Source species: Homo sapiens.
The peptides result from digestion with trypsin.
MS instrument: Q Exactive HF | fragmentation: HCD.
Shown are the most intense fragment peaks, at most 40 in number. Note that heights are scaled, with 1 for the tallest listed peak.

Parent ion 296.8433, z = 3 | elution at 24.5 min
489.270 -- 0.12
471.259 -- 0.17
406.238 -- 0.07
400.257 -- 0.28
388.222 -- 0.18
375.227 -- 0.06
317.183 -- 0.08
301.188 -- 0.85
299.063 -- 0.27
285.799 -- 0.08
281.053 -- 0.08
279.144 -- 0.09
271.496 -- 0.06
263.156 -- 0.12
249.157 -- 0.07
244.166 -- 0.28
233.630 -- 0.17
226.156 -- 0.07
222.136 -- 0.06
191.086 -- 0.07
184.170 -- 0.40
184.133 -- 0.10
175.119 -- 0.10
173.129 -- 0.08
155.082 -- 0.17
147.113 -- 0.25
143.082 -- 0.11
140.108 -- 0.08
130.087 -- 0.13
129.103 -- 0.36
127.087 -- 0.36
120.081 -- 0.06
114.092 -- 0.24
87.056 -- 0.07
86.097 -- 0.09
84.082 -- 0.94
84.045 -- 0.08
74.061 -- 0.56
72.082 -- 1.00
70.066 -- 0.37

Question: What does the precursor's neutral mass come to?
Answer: That works out to 887.508 Da: (m/z − 1.00728) × 3.

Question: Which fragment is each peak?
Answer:
147.113 → y1
74.061 → y1 2+
244.166 → y2
301.188 → y3
400.257 → y4
317.183 → b3
388.222 → b4
489.270 → b5
129.103 → y1-H2O
130.087 → y1-NH3
226.156 → y2-H2O
471.259 → b5-H2O
127.087 → internal-GP-CO
155.082 → internal-GP
70.066 → immonium P
72.082 → immonium V
84.082 → immonium K-NH3

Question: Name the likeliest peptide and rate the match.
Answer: KTSATVGPK
ID confidence: 99%
Other possibilities: nothing close

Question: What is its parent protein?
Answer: Histone H2AX (H2AX, P16104), residues 120 to 128.